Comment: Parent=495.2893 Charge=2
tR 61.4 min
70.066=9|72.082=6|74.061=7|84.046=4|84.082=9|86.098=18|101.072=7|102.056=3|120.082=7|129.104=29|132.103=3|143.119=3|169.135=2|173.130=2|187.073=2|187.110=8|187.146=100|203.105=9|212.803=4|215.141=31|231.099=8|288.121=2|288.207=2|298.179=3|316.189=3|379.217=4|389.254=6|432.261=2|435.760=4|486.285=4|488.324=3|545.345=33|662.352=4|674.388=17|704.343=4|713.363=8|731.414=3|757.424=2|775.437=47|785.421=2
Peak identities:
mz,ion
132.103,y1 +L
288.207,y2 +R
389.254,y3 +T
488.324,y4 +V
545.345,y5 +G
674.388,y6 +E
775.437,y7 +T
215.141,b2 +TL
316.189,b3 +T
757.424,y7-H2O
379.217,y7-H2O++
435.760,y8-H2O++
298.179,b3-H2O
74.061,a1
187.146,a2
486.285,p-H2O++
187.073,EG internal
203.105,TE-CO internal
231.099,TE internal
288.121,TEG internal
72.082,V immonium
84.046,E-H2O immonium
86.098,L/I immonium
102.056,E immonium
Match: TLTEGVTRL (prob. 99%)
Formula: C42H76N12O15
Measured neutral mass: 988.564 Da

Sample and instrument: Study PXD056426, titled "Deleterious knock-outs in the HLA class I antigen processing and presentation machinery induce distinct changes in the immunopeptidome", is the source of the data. The sample was prepared from Homo sapiens. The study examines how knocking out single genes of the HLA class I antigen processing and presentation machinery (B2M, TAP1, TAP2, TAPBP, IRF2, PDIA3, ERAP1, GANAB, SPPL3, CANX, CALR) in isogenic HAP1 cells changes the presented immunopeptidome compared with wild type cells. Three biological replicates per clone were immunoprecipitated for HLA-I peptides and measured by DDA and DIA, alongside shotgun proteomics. Experimental condition: strain: HAP1; material: cultured cells; extract: HLA class I immunopeptides (W6/32 immunoprecipitation). Protease treatment was omitted before the peptides were measured. Fragmentation by HCD; spectra measured on Q Exactive HF.